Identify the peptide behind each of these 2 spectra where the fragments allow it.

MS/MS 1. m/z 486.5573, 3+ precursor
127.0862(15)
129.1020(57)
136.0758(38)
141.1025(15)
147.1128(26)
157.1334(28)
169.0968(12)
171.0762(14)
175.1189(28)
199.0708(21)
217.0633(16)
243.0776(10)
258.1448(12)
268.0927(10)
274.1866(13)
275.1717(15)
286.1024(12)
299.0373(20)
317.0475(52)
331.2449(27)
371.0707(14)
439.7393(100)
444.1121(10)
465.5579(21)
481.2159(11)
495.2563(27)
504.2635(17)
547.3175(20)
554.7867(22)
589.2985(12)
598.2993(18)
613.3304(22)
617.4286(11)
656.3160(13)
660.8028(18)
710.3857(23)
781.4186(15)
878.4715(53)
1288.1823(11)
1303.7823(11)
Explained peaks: 175.1189: y1, 331.2449: y2, 547.3175: y4, 710.3857: y5, 781.4186: y6, 878.4715: y7, 439.7393: y7²⁺, 504.2635: y8²⁺, 554.7867: y9²⁺, 598.2993: y10²⁺, 495.2563: y8-H2O²⁺, 589.2985: y10-H2O²⁺, 199.0708: b2-CH4SO, 286.1024: b3-CH4SO, 141.1025: int(PA-CO), 169.0968: int(PA), 136.0758: immonium Y
Proposed peptide: M(+15.99)DSTEPAYSEK(+28.03)R
How sure: 90%
Close rivals: none
PTMs: oxidation on M1 and dimethylation on K11; Backbone bonds with an ion: 9 of 11; Measured neutral mass: 1456.650 Da; Order not shown by the fragments: M1-D2, S9-E10

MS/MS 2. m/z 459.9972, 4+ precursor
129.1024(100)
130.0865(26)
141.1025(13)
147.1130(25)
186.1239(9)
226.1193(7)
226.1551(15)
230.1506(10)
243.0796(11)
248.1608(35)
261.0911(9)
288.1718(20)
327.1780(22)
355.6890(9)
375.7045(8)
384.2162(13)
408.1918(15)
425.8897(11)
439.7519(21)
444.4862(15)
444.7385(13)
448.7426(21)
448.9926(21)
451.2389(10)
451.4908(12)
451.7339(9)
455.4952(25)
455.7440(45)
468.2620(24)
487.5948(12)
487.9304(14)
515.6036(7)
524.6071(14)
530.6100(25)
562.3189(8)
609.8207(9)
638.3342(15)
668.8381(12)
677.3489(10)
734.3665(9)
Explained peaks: 147.1130: y1, 248.1608: y2, 562.3189: y5, 677.3489: y6, 451.7339: y8²⁺, 327.1780: b5²⁺, 375.7045: b6²⁺, 468.2620: b7²⁺, 638.3342: b10²⁺, 425.8897: b10³⁺, 487.5948: b12³⁺, 530.6100: b13³⁺, 129.1024: y1-H2O, 130.0865: y1-NH3, 230.1506: y2-H2O, 455.4952: parent-H2O⁴⁺, 455.7440: parent-NH3⁴⁺, 186.1239: int(GK), 226.1193: int(PQ), 487.9304: b12³⁺ 13C
Proposed peptide: RRPENPK(+57.02)PQDGKETK
How sure: 55%
Close rivals: RRPENPKPQDGK(+57.02)ETK, probability 5%; (+57.02)-RRPENPKPQDGKETK, probability 5%
The peaks do not settle the modification site.
Measured neutral mass: 1835.960 Da

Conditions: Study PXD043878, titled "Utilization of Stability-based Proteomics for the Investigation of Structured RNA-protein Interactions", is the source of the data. Biological source: Homo sapiens. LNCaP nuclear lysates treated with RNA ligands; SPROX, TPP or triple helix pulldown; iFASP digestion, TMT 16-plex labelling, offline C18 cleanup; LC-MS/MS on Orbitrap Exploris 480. Sample details: strain: LNCaP; material: nuclear lysate. The proteins underwent trypsin digestion. Run on Orbitrap Exploris 480, fragmented with HCD.